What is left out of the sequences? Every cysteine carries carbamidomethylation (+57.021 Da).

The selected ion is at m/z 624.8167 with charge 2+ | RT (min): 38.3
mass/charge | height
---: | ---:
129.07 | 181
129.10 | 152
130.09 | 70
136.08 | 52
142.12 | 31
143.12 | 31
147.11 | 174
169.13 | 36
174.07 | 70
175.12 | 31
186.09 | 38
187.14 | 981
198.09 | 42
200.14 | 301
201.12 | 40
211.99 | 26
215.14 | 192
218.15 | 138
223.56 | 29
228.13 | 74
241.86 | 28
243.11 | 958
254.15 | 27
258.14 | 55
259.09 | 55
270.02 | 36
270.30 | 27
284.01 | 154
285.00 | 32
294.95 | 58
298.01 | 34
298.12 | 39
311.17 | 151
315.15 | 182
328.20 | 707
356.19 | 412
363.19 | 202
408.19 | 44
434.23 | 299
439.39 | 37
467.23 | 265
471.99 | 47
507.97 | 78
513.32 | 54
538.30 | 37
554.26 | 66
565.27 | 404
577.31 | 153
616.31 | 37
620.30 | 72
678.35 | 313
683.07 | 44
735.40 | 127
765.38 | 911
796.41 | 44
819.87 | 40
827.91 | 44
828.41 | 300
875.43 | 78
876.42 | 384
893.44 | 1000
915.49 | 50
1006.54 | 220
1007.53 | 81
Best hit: GANIQSIMASEK (99%)
Modifications: none | Molecular formula: C51H89N15O19S | Mass error: +0.7 ppm | Backbone bonds with an ion: 9 of 11 | Source protein: Exocyst complex component 1 (EXOC1, Q9NV70) | Residues: 201-212 | Protein's organism: Homo sapiens | Stretches of unproven order: G1-A2, S10-E11
Assignments: b2 = 129.07; y1-H2O = 129.10; y1-NH3 = 130.09; y1 = 147.11; int. AN = 186.09; int. NI-CO = 200.14; int. SI = 201.12; int. NI = 228.13; b3 = 243.11; y2-H2O = 258.14; a4 = 328.20; b4 = 356.19; y3 = 363.19; y4 = 434.23; b5-NH3 = 467.23; b6-NH3 = 554.26; y5 = 565.27; prec-NH3²⁺ = 616.31; y6 = 678.35; y7 = 765.38; y8-H2O = 875.43; y8-NH3 = 876.42; y8 = 893.44

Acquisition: Sample from Homo sapiens. The data were collected using HCD fragmentation.